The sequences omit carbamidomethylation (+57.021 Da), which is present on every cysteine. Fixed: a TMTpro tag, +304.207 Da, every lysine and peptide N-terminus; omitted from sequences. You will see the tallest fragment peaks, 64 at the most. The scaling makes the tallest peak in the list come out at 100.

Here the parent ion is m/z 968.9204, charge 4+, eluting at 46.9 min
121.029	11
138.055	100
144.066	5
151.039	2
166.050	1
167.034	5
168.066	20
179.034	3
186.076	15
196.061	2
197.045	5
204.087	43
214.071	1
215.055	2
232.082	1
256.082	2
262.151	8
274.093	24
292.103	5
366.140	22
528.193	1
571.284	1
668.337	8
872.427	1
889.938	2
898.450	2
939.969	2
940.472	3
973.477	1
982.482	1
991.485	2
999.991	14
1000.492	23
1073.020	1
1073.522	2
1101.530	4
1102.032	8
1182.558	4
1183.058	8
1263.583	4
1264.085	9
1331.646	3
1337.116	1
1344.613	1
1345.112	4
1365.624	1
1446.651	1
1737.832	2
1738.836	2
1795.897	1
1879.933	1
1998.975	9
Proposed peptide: FENQTGFPPPDSR, glycosylated (about 2077 Da of glycan, composition uncertain), 90%
Measured neutral mass: 3871.652 Da
Annotation: ox HexNAc fragment at 138.06, ox HexNAc at 204.09, Y1(2+) isotope at 1000.49, ox HexHexNAc at 366.14, ox HexNAc-2H2O at 168.07, ox HexNAc-H2O at 186.08, Y1(2+) at 999.99, Y1 at 1998.98, Y4(2+) isotope at 1264.09, y2 at 262.15, y6 at 668.34, Y3(2+) isotope at 1183.06, ox HexNAc fragment at 144.07, y10 at 1101.53, Y3(2+) at 1182.56, Y4(2+) at 1263.58, Y1+Fuc(2+) isotope at 1073.52, Y0(2+) at 898.45, ox Hex2HexNAc at 528.19, y12 at 1344.61, Y0 at 1795.90, y5 at 571.28, y9 at 973.48, y8 at 872.43, Y1+Fuc(2+) at 1073.02

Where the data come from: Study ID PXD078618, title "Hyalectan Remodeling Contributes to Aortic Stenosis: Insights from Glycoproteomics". Source species: Homo sapiens. Experimental condition: material: aortic valve leaflet; extract: guanidine HCl extract, glycopeptide enriched (HILIC-Z); multiplexed groups: control valve, noncalcified and calcified regions of diseased valve, pooled reference. The proteins had been digested by trypsin. Acquired on Orbitrap Ascend with HCD.